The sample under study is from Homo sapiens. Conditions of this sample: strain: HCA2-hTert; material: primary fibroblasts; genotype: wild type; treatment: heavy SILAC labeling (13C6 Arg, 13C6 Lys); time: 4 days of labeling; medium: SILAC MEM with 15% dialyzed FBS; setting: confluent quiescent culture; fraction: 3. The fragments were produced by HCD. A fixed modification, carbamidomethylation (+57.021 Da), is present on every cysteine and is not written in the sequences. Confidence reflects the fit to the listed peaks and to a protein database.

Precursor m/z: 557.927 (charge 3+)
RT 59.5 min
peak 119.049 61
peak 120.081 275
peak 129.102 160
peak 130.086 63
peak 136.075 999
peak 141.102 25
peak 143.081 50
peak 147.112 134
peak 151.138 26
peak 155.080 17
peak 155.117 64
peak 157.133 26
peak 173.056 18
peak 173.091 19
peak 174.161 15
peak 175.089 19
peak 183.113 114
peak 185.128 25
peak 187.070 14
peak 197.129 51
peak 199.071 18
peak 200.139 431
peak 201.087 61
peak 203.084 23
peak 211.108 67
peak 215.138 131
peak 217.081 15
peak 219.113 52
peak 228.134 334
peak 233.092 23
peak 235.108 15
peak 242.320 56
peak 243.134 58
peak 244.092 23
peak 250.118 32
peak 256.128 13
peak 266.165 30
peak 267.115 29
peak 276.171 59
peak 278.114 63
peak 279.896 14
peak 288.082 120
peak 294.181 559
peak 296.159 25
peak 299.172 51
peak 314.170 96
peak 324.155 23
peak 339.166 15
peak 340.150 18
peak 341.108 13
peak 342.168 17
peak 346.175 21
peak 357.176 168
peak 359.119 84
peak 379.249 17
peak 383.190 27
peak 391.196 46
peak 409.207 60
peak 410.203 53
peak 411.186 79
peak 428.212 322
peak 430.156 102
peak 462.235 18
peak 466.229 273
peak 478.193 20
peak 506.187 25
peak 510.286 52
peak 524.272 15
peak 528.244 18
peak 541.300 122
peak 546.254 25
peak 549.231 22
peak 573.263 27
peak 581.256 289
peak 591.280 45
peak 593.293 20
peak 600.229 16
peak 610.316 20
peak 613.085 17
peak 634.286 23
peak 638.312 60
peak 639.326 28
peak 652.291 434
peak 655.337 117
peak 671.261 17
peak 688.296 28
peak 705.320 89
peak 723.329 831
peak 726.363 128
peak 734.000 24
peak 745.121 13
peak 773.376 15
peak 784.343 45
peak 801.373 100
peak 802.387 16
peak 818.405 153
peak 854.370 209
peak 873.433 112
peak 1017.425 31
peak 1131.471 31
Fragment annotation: imm F at 120.081 | y1-H2O at 129.102 | y1-NH3 at 130.086 | imm Y at 136.075 | internal AA at 143.081 | y1 at 147.112 | internal AI-CO at 157.133 | internal DG at 173.056 | internal EA-CO at 173.091 | internal MA-CO at 175.089 | internal AI at 185.128 | internal AD at 187.070 | a2 at 200.139 | internal EA at 201.087 | internal MA at 203.084 | b2-NH3 at 211.108 | internal LE-CO at 215.138 | b2 at 228.134 | internal LE at 243.134 | internal ADG at 244.092 | internal NY-CO at 250.118 | y2-H2O at 276.171 | internal NY at 278.114 | internal DGD at 288.082 | y2 at 294.181 | internal LEA-H2O at 296.159 | internal AIN at 299.172 | internal LEA at 314.170 | b3-H2O at 339.166 | b3-NH3 at 340.150 | b3 at 357.176 | internal ADGD at 359.119 | y3-H2O at 391.196 | y3 at 409.207 | b4-H2O at 410.203 | b4-NH3 at 411.186 | b4 at 428.212 | internal AINY at 462.235 | y4 at 466.229 | b5-NH3 at 524.272 | b5 at 541.300 | y5 at 581.256 | y6-H2O at 634.286 | b6-NH3 at 638.312 | y6 at 652.291 | b6 at 655.337 | y7-H2O at 705.320 | y7 at 723.329 | b7-NH3 at 801.373 | b7 at 818.405 | y8 at 854.370 | y9 at 1017.425 | y10 at 1131.471
Top candidate: NLEAINYMAADGDFK
Estimated probability: 99%
Share of listed intensity explained: 83%
Source protein: Galectin-1 (LGALS1, P09382)
Location: 114-128
Observed mass: 1670.759 Da
Residues the ladder does not order: N1-L2